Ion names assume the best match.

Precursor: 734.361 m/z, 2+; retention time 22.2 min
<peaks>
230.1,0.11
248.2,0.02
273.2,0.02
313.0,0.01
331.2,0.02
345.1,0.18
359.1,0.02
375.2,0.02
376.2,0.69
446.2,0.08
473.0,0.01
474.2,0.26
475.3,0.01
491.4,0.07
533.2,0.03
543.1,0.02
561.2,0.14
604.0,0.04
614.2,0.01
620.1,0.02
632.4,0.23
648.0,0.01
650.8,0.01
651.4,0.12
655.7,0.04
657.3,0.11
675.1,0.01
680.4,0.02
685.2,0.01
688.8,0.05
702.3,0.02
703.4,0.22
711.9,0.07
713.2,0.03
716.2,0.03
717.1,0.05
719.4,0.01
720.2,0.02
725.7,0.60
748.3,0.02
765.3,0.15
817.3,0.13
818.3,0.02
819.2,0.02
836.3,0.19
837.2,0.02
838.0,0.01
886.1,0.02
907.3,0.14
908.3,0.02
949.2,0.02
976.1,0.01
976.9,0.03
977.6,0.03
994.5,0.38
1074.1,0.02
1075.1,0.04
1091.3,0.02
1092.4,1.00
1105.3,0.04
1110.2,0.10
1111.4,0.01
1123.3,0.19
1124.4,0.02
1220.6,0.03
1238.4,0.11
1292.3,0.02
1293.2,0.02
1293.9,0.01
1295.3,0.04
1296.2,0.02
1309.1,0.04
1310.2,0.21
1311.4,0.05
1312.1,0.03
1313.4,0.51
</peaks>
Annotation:
376.2	y1 +K(tmt)
491.4	y2 +D
651.4	y3 +C(cam)
765.3	y4 +N
836.3	y5 +A
907.3	y6 +A
994.5	y7 +S
1123.3	y8 +E
345.1	b1 +(tmt)-D
474.2	b2 +E
561.2	b3 +S
632.4	b4 +A
703.4	b5 +A
817.3	b6 +N
1092.4	b8 +C(cam)D
748.3	y4-NH3
543.1	b3-H2O
446.2	a2
533.2	a3
725.7	precursor-H2O(2+)
475.3	b2+i
837.2	y5+i
908.3	y6+i
1124.4	y8+i
Peptide matches:
- (tmt)-DESAANC(cam)DK(tmt) (99%)
Elemental formula: C53[13C]8H100N14[15N]2O23S; Cleavages seen: 8 of 8; Protein: Albumin (Alb, P07724); Residues: 80-88; Measured neutral mass: 1466.707 Da; Specificity: one end was not made by the enzyme

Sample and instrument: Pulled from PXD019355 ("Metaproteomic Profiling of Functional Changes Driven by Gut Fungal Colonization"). The sample originates from Mus musculus. Conditions of this sample: material: jejunal tissue. Peptides were produced with trypsin as the protease. Run on Orbitrap Fusion Lumos, fragmented with CID. Fragment masses are of low resolution, good to about 0.5 m/z.